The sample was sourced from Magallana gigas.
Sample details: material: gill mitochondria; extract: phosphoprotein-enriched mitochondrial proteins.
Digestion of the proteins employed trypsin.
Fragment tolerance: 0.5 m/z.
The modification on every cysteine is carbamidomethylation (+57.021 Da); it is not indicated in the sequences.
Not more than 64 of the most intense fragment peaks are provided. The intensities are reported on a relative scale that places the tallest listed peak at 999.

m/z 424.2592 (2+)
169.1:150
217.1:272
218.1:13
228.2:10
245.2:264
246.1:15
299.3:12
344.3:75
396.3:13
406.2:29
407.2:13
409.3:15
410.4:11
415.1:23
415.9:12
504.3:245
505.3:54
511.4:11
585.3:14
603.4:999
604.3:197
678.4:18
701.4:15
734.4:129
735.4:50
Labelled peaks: 217.1 a2; 245.2 b2; 344.3 b3; 415.1 prec-H2O++; 504.3 y4; 505.3 y4 M+1; 603.4 y5; 604.3 y5 M+1; 701.4 b6; 734.4 y6; 735.4 y6 M+1
Best candidate: IMVPLFK [near certain]
Monoisotopic mass: 846.5037 Da | Residues the ladder does not order: P4-F6